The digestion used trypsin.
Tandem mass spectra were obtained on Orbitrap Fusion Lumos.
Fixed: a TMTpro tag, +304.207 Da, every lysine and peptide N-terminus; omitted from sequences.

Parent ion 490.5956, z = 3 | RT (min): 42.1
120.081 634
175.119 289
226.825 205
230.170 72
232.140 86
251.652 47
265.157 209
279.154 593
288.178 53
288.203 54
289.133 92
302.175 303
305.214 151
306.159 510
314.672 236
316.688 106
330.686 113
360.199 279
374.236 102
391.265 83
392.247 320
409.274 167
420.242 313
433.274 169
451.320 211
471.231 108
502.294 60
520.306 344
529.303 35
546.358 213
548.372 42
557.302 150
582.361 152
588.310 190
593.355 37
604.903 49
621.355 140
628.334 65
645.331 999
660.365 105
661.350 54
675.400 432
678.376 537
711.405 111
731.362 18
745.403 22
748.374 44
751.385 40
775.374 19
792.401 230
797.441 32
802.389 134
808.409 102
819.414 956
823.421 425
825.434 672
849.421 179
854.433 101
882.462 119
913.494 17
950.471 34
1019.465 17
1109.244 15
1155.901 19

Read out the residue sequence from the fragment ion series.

With a charge of 3+, the precursor at m/z 490.5956 amounts to 1468.765 Da as a neutral molecule.

For the y series, read from the C-terminus and start from water plus a proton (19.018):
y1 175.119: +156.101 = R
y2 232.140: +57.021 = G
y3 360.199: +128.059 = Q
y5 588.310: +228.111 = a gap that may be D + L/I, or E + V, or M + P (this step gives no order)
y6 645.331: +57.021 = G
y7 792.401: +147.070 = F
y8 849.421: +57.020 = G
y9 950.471: +101.050 = T
Last y ion to MH+: 519.30 = a gap that may be N + T, or Q + S, after taking off the terminal +304.21 (this step gives no order)

From a start of one proton (1.007), the b ions read from the N-terminal end:
b1 392.247: +391.240 = S with the terminal +304.21
b2 520.306: +128.059 = Q
b3 621.355: +101.049 = T
b4 678.376: +57.021 = G
b5 825.434: +147.058 = F
b6 882.462: +57.028 = G

So far the sequence reads SQTGFG[gap 228.111]QGR, with masses in place of the unread parts.

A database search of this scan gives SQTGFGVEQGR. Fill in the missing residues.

228.111 = VE (calculated 228.111)
Whole peptide: calculated 1468.759 Da, measured 1468.765.

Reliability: secure, 99%
Matched peaks: immonium F (120.081) | y1 (175.119) | y2 (232.140) | intact tag (305.214) | y3 (360.199) | b1 (392.247) | y4-H2O (471.231) | b2-H2O (502.294) | b2 (520.306) | y5 (588.310) | a3 (593.355) | b3 (621.355) | y6 (645.331) | b4-H2O (660.365) | b4-NH3 (661.350) | b4 (678.376) | y7-NH3 (775.374) | y7 (792.401) | b5-NH3 (808.409) | b5 (825.434) | y8 (849.421) | b6 (882.462) | y9 (950.471)